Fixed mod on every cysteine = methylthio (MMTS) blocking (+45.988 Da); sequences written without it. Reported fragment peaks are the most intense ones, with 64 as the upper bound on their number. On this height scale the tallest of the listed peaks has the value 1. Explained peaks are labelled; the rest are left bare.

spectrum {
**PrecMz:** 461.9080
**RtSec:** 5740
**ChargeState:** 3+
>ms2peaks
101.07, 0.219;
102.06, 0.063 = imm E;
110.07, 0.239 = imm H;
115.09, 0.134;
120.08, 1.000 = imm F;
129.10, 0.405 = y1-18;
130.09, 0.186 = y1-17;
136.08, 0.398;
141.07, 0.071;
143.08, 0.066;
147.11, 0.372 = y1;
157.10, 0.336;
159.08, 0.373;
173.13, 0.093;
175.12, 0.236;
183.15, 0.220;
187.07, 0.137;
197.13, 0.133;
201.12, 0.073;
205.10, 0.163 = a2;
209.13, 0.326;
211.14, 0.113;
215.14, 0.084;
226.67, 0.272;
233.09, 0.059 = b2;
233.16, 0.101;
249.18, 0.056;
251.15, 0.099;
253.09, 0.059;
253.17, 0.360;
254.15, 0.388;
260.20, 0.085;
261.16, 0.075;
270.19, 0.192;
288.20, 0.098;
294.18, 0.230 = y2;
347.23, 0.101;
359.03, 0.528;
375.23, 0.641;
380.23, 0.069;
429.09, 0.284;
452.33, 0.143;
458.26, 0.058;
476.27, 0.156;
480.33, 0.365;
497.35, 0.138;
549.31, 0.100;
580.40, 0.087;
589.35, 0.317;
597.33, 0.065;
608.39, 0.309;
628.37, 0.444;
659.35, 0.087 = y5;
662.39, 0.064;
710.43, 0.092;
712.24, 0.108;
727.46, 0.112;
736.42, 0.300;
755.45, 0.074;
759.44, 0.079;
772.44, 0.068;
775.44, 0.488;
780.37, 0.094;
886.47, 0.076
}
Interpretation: TMELHIIHDFK (secure, 99%)
Molecular formula: C63H98N16O17S | Theoretical neutral mass: 1382.7017 Da | Mass error: +0.4 ppm | Explained intensity: 22% | Backbone bonds with an ion: 4 of 10 | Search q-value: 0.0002 | Source protein: Riboflavin kinase (FMN1, Q03778) | Species: Saccharomyces cerevisiae | Precursor neutral mass: 1382.702 Da
Probable second peptide in the scan: DAFLESIK, 2+, precursor 461.75. Ions: b2 187.07, y2 260.20, y3 347.23, y4 476.27, y5 589.35, y6 736.42

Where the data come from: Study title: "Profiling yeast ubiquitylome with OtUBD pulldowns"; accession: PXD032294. The sample was obtained from Saccharomyces cerevisiae. Recorded for this sample: material: whole cell lysate, affinity pulldown eluate; medium: YPD; time: mid-exponential phase. Proteins were proteolysed with trypsin. The spectra were recorded on Q Exactive.